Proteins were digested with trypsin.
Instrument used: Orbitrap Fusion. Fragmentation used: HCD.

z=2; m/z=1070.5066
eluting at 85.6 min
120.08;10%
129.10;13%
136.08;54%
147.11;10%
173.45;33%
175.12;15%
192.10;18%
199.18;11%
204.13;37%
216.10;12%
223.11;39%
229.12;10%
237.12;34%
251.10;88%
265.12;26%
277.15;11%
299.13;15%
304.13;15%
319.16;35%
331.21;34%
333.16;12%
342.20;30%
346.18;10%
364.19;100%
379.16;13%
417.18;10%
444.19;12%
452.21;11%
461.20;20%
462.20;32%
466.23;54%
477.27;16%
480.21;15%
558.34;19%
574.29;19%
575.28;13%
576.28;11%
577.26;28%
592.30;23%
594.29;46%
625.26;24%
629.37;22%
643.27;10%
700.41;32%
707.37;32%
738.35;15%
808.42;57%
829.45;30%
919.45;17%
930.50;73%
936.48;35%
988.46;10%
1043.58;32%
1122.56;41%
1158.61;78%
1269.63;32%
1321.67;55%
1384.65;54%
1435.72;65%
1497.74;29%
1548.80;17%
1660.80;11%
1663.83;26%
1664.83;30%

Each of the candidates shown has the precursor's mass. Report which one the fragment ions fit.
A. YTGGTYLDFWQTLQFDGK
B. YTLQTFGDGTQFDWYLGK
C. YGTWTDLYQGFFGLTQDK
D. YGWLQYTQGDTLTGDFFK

The answer is YTGGTYLDFWQTLQFDGK, option A. Match counts for b and y ions: 17 for A, 3 for B, 2 for C and 1 for D.

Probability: 0.99
Identified fragments: 147.11 (y_1); 204.13 (y_2); 319.16 (y_3); 466.23 (y_4); 594.29 (y_5); 707.37 (y_6); 808.42 (y_7); 936.48 (y_8); 1122.56 (y_9); 1269.63 (y_10); 1384.65 (y_11); 1497.74 (y_12); 1660.80 (y_13); 265.12 (b_2); 379.16 (b_4); 480.21 (b_5); 643.27 (b_6); 129.10 (y_1-H2O); 576.28 (y_5-H2O); 577.26 (y_5-NH3); 919.45 (y_8-NH3); 304.13 (b_3-H2O); 462.20 (b_5-H2O); 625.26 (b_6-H2O); 738.35 (b_7-H2O); 237.12 (a_2); 452.21 (a_5); 216.10 (TGG internal); 229.12 (LD internal); 277.15 (YL internal); 120.08 (F immonium); 136.08 (Y immonium)
Apparently also in the isolation window: SYLIDLNYDITEAANIGVR [z=2] - 175.12 (y_1); 251.10 (b_2); 331.21 (y_3); 364.19 (b_3); 477.27 (b_4); 558.34 (y_5); 592.30 (b_5); 629.37 (y_6); 700.41 (y_7); 829.45 (y_8); 930.50 (y_9); 1043.58 (y_10); 1158.61 (y_11); 1321.67 (y_12); 1435.72 (y_13); 1548.80 (y_14); 1663.83 (y_15)